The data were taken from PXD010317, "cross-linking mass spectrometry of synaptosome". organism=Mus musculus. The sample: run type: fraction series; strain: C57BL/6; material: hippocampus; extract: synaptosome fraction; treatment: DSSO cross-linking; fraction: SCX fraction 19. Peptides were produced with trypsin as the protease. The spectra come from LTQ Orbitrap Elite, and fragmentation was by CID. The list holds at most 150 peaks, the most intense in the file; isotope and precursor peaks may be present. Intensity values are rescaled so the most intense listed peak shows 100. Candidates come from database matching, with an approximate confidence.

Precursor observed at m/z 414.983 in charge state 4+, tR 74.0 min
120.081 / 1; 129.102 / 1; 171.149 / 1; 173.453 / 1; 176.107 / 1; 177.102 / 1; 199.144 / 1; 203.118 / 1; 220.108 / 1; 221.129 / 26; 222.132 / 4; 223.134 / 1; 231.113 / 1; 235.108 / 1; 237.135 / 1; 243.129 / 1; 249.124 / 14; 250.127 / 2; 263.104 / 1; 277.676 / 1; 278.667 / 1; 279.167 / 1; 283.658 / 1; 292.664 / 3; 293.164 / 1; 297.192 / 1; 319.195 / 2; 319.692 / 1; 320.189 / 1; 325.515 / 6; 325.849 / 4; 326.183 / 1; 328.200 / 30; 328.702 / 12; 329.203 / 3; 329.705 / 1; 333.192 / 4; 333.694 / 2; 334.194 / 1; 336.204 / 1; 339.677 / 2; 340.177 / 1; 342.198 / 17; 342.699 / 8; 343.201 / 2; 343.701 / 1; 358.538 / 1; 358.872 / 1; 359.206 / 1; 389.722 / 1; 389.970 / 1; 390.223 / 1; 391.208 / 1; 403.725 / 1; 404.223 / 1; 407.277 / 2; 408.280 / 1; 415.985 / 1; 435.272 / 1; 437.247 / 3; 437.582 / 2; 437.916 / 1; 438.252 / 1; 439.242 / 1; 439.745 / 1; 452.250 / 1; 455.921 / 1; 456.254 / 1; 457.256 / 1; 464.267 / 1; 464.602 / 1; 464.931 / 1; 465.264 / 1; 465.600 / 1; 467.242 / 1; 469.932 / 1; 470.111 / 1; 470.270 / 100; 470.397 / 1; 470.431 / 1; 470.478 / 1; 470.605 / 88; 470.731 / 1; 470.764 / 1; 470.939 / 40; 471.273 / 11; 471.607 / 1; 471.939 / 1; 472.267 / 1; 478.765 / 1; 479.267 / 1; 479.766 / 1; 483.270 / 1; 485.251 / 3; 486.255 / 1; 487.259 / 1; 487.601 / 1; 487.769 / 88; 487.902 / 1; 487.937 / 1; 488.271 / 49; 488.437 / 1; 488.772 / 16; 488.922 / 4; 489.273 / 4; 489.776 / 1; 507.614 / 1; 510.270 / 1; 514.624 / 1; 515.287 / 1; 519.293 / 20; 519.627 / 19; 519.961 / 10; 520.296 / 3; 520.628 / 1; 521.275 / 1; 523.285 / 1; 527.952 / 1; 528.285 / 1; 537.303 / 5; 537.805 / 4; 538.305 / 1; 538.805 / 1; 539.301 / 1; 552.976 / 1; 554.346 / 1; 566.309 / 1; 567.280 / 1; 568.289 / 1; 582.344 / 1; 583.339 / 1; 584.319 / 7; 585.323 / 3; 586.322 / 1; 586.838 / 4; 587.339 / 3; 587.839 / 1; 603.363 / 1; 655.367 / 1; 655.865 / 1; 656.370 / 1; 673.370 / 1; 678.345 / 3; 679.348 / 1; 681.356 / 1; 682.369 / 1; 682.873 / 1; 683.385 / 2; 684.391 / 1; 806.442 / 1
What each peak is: 120.081 imm. F; 129.102 y(1)-H2O; 171.149 internal VV-CO; 199.144 internal VV; 221.129 a(2); 222.132 a(2) iso1; 223.134 a(2) iso2; 231.113 b(2)-H2O; 237.135 internal VH; 243.129 b(4)++; 249.124 b(2); 250.127 b(2) iso1; 283.658 b(5)-H2O++; 292.664 b(5)++; 293.164 b(5)++ iso1; 297.192 internal PAK; 325.515 y(9)+++; 325.849 y(9)+++ iso1; 326.183 y(9)+++ iso2; 333.192 b(6)-H2O++; 333.694 b(6)-H2O++ iso1; 334.194 b(6)-H2O++ iso2; 336.204 internal VHV; 339.677 y(6)++; 340.177 y(6)++ iso1; 342.198 b(6)++; 342.699 b(6)++ iso1; 343.201 b(6)++ iso2; 343.701 b(6)++ iso3; 358.538 y(10)+++; 358.872 y(10)+++ iso1; 359.206 y(10)+++ iso2; 389.722 y(14)++++; 389.970 y(14)++++ iso1; 390.223 y(14)++++ iso2; 403.725 y(7)++; 404.223 y(7)++ iso1; 435.272 internal VHVV; 437.247 y(12)+++; 437.582 y(12)+++ iso1; 437.916 y(12)+++ iso2; 438.252 y(12)+++ iso3; 439.242 y(8)++; 439.745 y(8)++ iso1; 452.250 y(4); 457.256 a(4); 467.242 b(4)-H2O; 470.270 y(13)+++; 478.765 y(9)-H2O++; 479.267 y(9)-H2O++ iso1; 479.766 y(9)-H2O++ iso2; 483.270 internal FVHV; 485.251 b(4); 486.255 b(4) iso1; 487.259 b(4) iso2; 487.769 y(9)++; 488.271 y(9)++ iso1; 488.772 y(9)++ iso2; 489.273 y(9)++ iso3; 519.293 y(14)+++; 519.627 y(14)+++ iso1; 519.961 y(14)+++ iso2; 520.296 y(14)+++ iso3; 523.285 internal PAKPE; 537.303 y(10)++; 537.805 y(10)++ iso1; 538.305 y(10)++ iso2; 538.805 y(10)++ iso3; 552.976 precursor+++; 566.309 b(5)-H2O; 584.319 b(5); 585.323 b(5) iso1; 586.322 b(5) iso2; 586.838 y(11)++; 587.339 y(11)++ iso1; 587.839 y(11)++ iso2; 655.367 y(12)++; 655.865 y(12)++ iso1; 656.370 y(12)++ iso2; 673.370 b(13)-H2O++; 678.345 y(6); 679.348 y(6) iso1; 682.369 b(13)++; 682.873 b(13)++ iso1; 683.385 b(6); 684.391 b(6) iso1; 806.442 y(7)
Rank 1: TFVHVVPAKPEGTFK
Confidence: 0.99
Mods: none | Molecular formula: C79H121N19O20 | Theoretical neutral mass: 1655.9035 Da | Explained intensity: 68% | Bond coverage: 11 of 14 | Source protein: Large ribosomal subunit protein bL27m (Mrpl27, Q99N92) | Species: Mus musculus